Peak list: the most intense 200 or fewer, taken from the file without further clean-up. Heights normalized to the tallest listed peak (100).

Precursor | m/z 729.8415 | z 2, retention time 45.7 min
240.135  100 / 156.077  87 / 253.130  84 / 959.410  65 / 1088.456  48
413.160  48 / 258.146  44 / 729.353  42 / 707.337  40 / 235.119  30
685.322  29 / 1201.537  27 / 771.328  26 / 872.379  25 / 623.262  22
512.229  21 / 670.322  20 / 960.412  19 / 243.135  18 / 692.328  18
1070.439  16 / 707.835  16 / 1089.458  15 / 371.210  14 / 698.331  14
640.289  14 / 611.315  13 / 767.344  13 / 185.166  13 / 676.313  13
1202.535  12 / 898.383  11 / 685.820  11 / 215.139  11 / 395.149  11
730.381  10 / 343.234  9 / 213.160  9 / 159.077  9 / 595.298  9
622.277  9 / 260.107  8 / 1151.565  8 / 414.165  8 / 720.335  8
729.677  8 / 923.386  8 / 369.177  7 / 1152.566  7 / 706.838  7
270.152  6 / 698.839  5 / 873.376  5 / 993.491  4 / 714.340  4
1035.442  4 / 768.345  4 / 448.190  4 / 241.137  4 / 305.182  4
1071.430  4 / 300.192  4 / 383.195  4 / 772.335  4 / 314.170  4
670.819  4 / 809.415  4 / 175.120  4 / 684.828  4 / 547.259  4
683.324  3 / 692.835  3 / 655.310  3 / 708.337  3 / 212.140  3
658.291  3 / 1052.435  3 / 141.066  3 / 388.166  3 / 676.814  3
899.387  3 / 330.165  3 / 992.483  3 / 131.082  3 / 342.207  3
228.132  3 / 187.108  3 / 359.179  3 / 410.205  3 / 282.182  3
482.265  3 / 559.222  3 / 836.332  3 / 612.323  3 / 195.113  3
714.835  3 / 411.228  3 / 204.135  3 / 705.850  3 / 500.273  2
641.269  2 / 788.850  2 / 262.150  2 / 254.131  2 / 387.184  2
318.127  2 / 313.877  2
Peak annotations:
156.077,y1
253.130,y2
413.160,y3
512.229,y4
640.289,y5
771.328,y6
872.379,y7
959.410,y8
1088.456,y9
1201.537,y10
159.077,b2
258.146,b3
500.273,b5
235.119,y2-H2O
395.149,y3-H2O
623.262,y5-NH3
1070.439,y9-H2O
685.322,y12-H2O++
141.066,b2-H2O
240.135,b3-H2O
482.265,b5-H2O
131.082,a2
185.166,internal VL-CO
187.108,internal SV
213.160,internal VL
215.139,internal LE-CO
243.135,internal LE
260.107,internal MQ
282.182,internal SVL-H2O
300.192,internal SVL
330.165,internal LES
388.166,internal QVC[+57.0215]
448.190,internal STMQ
241.137,b3-H2O isotope
414.165,y3 isotope
685.820,y12-H2O++ isotope
772.335,y6 isotope
873.376,y7 isotope
960.412,y8 isotope
1089.458,y9 isotope
1202.535,y10 isotope
Likeliest peptide: ASVLESTMQVC[+57.0215]PH
Assignment confidence: confident
Modifications: carbamidomethylation on C11
Share of listed intensity explained: 66%
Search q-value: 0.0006
Specificity: one end was not made by the enzyme
Residues whose order the peaks leave open: A1-S2

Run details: The sample was taken from Brucella abortus. Sample conditions: strain: 104-M; material: cells. Digestion of the proteins employed trypsin. Instrument: Q Exactive.